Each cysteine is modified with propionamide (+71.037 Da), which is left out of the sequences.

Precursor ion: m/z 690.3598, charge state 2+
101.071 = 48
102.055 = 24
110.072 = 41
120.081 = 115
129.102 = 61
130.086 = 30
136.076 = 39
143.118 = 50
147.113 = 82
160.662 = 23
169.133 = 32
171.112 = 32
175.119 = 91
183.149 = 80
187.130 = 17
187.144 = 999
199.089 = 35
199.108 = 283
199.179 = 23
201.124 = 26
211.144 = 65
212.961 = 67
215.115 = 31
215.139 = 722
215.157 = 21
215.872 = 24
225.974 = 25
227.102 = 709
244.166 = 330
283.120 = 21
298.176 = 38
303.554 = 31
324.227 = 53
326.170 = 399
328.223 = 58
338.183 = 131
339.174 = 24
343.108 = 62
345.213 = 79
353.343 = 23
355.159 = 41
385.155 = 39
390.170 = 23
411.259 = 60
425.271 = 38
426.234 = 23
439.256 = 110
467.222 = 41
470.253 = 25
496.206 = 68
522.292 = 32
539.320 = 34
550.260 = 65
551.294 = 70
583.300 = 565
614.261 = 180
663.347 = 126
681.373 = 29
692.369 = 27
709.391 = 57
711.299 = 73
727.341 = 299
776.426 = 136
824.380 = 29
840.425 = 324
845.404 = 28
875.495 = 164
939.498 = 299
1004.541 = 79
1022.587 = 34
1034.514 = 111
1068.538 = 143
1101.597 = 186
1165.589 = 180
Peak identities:
175.119	y(1) +R
338.183	y(2) +Y
467.222	y(3) +E
614.261	y(4) +M(ox)
727.341	y(5) +I
840.425	y(6) +L
939.498	y(7) +V
470.253	y(7)++
1068.538	y(8) +E
1165.589	y(9) +P
583.300	y(9)++
215.139	b(2) +TL
550.260	y(4)-CH4SO
663.347	y(5)-CH4SO
776.426	y(6)-CH4SO
875.495	y(7)-CH4SO
1004.541	y(8)-CH4SO
1101.597	y(9)-CH4SO
522.292	b(5)-H2O
187.144	a(2)
183.149	LP-CO internal
199.108	PE-CO internal
211.144	LP internal
227.102	PE internal
326.170	PEV internal
390.170	IM(ox)E internal
439.256	LPEV internal
102.055	imm E
136.076	imm Y
Call: TLPEVLIM(ox)EYR 90%
Mods: oxidation on M8 | Elemental formula: C62H102N14O19S | Calculated mass: 1378.7166 Da | Intensity explained: 74% | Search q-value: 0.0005 | Protein match: 3-hydroxyisobutyryl-CoA hydrolase, mitochondrial (HIBCH, Q2HJ73) | Protein's organism: Bos taurus | Observed mass: 1378.705 Da | Order not fixed by the main ion series: T1-L2

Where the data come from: Sample origin: Bos taurus. Experimental condition: strain: German Holstein; material: kidney cortex and medulla; medium: total mixed ration, 15% crude protein. Digested with trypsin. Analysis was carried out on Q Exactive HF.